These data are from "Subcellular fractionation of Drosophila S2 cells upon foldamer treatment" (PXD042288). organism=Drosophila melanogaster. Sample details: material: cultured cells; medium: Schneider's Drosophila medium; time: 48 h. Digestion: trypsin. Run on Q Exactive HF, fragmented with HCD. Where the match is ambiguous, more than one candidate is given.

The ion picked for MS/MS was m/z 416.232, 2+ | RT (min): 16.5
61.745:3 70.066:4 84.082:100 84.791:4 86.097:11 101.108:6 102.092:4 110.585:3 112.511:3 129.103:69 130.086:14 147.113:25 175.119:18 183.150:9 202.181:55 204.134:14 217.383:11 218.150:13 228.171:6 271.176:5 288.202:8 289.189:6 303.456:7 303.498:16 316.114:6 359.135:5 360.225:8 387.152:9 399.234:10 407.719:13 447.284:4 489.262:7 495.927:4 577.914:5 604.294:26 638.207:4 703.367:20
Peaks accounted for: 147.113 y1 +K; 218.150 y2 +A; 289.189 y3 +A; 360.225 y4 +A; 489.262 y5 +E; 604.294 y6 +D; 703.367 y7 +V; 228.171 b2 +KV; 129.103 y1-H2O; 130.086 y1-NH3; 271.176 y3-H2O; 101.108 a1; 407.719 precursor-NH3^2; 316.114 internal DEA; 387.152 internal DEAA; 84.082 immonium K-NH3
Leading candidate: KVDEAAAK (prob. 0.99)
Intensity explained: 62%
Protein match: Anon1A4 (Df31, O16043)
Species: Drosophila melanogaster
Residues whose order the peaks leave open: none